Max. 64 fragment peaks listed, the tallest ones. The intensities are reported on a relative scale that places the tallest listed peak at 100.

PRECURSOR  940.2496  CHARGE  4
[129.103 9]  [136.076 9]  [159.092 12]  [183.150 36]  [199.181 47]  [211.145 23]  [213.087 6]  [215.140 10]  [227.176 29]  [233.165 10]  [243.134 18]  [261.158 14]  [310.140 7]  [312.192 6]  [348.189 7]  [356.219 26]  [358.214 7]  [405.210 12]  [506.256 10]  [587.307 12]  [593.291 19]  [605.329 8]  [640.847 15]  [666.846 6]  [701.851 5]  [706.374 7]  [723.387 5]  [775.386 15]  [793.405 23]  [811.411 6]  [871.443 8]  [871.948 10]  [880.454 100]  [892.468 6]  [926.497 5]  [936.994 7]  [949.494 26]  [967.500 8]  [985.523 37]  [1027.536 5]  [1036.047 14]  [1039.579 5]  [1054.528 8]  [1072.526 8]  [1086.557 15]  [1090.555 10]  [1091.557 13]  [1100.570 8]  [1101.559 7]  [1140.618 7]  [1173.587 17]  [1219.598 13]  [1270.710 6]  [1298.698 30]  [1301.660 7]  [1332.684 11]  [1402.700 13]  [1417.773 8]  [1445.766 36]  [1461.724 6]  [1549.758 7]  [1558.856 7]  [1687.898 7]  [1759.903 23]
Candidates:
1) IIEIEGN[Deamidated]RLTSAFIETPIPLFTQSHGVSLSTGSGGK [fairly high, 90%]
PTMs: deamidation on N7
Calculated monoisotopic mass: 3756.9574 Da
Precursor mass error: +3.2 ppm
Cleavages seen: 25 of 35
Protein match: Filensin (BFSP1, Q12934)
Observed mass: 3756.969 Da
Peak assignments:
ion	m/z
y1-H2O+	129.10
internal PI-CO	183.15
a2+	199.18
internal PI	211.15
internal LT	215.14
b2+	227.18
internal IE	243.13
y3+	261.16
internal TPI	312.19
y4+	348.19
b3+	356.22
internal PLF	358.21
y5+	405.21
y6+	506.26
y7+	593.29
b11-H2O++	605.33
b12-H2O++	640.85
y15++	701.85
y8+	706.37
b13++	723.39
y16++	775.39
y9+	793.41
y18-H2O++	871.44
y18-NH3++	871.95
y18++	880.45
y10+	892.47
b8+	926.50
y19++	936.99
y11+	949.49
y20++	985.52
y21-NH3++	1027.54
y21++	1036.05
b9+	1039.58
y12+	1086.56
y22-H2O++	1091.56
y22++	1100.57
b10+	1140.62
y13+	1173.59
a12+	1270.71
b12+	1298.70
y15+	1402.70
a13+	1417.77
b13+	1445.77
y16+	1549.76
b14+	1558.86
b15+	1687.90
y18+	1759.90

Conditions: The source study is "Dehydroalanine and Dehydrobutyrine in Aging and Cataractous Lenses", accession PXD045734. Source species: Homo sapiens. Enzyme used for proteolysis: trypsin. Data were collected with HCD fragmentation on Q Exactive.